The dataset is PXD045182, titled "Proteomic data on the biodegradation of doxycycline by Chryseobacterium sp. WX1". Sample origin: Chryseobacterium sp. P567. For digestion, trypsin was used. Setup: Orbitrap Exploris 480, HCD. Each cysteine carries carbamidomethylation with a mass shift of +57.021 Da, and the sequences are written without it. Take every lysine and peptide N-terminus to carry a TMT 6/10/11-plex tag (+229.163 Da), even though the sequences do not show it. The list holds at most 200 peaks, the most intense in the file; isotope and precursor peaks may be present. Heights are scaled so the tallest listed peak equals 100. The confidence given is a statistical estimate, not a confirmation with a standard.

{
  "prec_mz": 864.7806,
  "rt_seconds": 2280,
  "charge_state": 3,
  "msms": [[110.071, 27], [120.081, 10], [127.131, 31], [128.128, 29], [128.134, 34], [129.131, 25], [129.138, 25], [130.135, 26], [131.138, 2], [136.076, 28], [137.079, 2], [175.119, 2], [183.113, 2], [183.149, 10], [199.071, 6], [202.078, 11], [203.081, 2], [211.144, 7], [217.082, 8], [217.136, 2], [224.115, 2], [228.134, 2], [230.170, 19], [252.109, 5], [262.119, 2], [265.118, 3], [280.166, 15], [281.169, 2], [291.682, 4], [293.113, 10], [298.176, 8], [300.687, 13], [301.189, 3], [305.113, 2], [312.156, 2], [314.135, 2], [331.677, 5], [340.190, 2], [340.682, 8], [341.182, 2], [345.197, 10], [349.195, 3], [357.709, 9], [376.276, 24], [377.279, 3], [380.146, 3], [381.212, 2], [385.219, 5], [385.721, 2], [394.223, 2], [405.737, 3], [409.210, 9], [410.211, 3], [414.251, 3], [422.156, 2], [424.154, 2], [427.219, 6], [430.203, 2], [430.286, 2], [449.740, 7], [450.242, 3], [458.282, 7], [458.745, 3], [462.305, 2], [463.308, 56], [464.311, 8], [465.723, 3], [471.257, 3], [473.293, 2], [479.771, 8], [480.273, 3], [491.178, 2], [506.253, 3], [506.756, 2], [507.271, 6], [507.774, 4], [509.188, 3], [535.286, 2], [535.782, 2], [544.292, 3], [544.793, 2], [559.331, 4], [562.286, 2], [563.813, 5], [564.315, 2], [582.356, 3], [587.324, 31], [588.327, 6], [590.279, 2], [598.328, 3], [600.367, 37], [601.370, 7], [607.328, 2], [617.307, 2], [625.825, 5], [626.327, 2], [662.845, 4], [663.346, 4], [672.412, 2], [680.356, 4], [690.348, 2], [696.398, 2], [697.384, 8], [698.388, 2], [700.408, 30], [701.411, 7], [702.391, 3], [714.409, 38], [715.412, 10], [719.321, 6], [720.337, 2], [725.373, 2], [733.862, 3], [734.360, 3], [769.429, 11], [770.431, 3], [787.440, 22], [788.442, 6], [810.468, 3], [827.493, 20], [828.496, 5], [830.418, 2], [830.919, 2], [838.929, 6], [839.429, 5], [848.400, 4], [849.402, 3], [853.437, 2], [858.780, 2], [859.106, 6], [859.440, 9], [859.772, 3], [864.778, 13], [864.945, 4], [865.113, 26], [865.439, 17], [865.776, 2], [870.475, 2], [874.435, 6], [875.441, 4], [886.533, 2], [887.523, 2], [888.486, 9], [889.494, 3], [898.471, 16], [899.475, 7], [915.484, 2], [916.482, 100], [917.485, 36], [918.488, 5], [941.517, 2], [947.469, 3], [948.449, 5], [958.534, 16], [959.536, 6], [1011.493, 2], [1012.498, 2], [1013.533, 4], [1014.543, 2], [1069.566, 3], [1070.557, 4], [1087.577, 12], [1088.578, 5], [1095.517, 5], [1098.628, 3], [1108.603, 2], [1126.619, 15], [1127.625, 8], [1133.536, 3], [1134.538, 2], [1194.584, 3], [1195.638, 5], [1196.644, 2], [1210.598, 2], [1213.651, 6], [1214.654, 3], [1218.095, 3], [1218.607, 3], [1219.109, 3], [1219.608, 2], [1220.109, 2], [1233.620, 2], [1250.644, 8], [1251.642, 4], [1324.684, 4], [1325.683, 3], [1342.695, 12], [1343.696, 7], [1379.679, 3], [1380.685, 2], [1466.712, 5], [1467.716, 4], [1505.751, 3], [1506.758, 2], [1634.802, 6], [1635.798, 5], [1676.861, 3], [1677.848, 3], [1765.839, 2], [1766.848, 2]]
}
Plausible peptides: {"DLEISEPLSEYEMLNHSK": "99%"}
PTMs: only the fixed ones
Error: +0.2 ppm
Intensity explained: 84%
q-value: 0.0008
Matched peaks: 110.07 imm H | 127.13 reporter | 128.13 reporter | 128.13 reporter | 129.13 reporter | 129.14 reporter | 130.14 reporter | 131.14 reporter | 136.08 imm Y | 137.08 imm Y isotope | 183.15 int. PL-CO | 199.07 int. SE-H2O | 211.14 int. PL | 217.08 int. SE | 224.12 int. NH-CO | 228.13 int. LN | 230.17 tag ion | 252.11 int. NH | 265.12 int. EY-CO | 280.17 int. PLS-H2O | 281.17 int. PLS-H2O isotope | 291.68 y3-H2O++ | 293.11 int. EY | 298.18 int. PLS | 300.69 y3++ | 301.19 y3++ isotope | 314.14 int. SEP | 345.20 b1+ | 349.20 y4-NH3++ | 357.71 y4++ | 376.28 y1+ | 377.28 y1+ isotope | 380.15 int. SEY | 405.74 y5-NH3++ | 414.25 y5++ | 422.16 int. EYE | 424.15 int. YEM | 427.22 int. ISEP | 430.29 a2+ | 458.28 b2+ | 463.31 y2+ | 464.31 y2+ isotope | 471.26 y6-NH3++ | 479.77 y6++ | 480.27 y6++ isotope | 509.19 int. SEYE | 535.29 y7-H2O++ | 544.29 y7++ | 544.79 y7++ isotope | 559.33 a3+ | 582.36 y3-H2O+ | 587.32 b3+ | 588.33 b3+ isotope | 590.28 int. PLSEY | 600.37 y3+ | 601.37 y3+ isotope | 617.31 y8-NH3++ | 625.83 y8++ | 626.33 y8++ isotope | 672.41 a4+ | 690.35 y9++ | 696.40 y4-H2O+ | 697.38 y4-NH3+ | 698.39 y4-NH3+ isotope | 700.41 b4+ | 701.41 b4+ isotope | 714.41 y4+ | 715.41 y4+ isotope | 719.32 int. PLSEYE | 733.86 y10++ | 734.36 y10++ isotope | 769.43 b5-H2O+ | 770.43 b5-H2O+ isotope | 787.44 b5+ | 788.44 b5+ isotope | 810.47 y5-NH3+ | 827.49 y5+ | 828.50 y5+ isotope | 830.42 y12-NH3++ | 830.92 y12-NH3++ isotope | 838.93 y12++ | 839.43 y12++ isotope | 858.78 prec-H2O+++ | 859.11 prec-NH3+++ | 859.44 prec-NH3+++ isotope | 859.77 prec-NH3+++ 2nd isotope | 864.78 prec+++ | 865.11 prec+++ isotope | 888.49 a6+ | 889.49 a6+ isotope | 898.47 b6-H2O+ | 899.48 b6-H2O+ isotope | 916.48 b6+ | 917.49 b6+ isotope | 918.49 b6+ 2nd isotope | 958.53 y6+ | 959.54 y6+ isotope | 1013.53 b7+ | 1014.54 b7+ isotope | 1069.57 y7-H2O+ | 1070.56 y7-NH3+ | 1087.58 y7+ | 1088.58 y7+ isotope | 1098.63 a8+ | 1108.60 b8-H2O+ | 1126.62 b8+ | 1127.63 b8+ isotope | 1195.64 b9-H2O+ | 1196.64 b9-H2O+ isotope | 1213.65 b9+ | 1214.65 b9+ isotope | 1233.62 y8-NH3+ | 1250.64 y8+ | 1251.64 y8+ isotope | 1324.68 b10-H2O+ | 1325.68 b10-H2O+ isotope | 1342.70 b10+ | 1343.70 b10+ isotope | 1379.68 y9+ | 1380.69 y9+ isotope | 1466.71 y10+ | 1467.72 y10+ isotope | 1505.75 b11+ | 1506.76 b11+ isotope | 1634.80 b12+ | 1635.80 b12+ isotope | 1676.86 y12+ | 1765.84 b13+ | 1766.85 b13+ isotope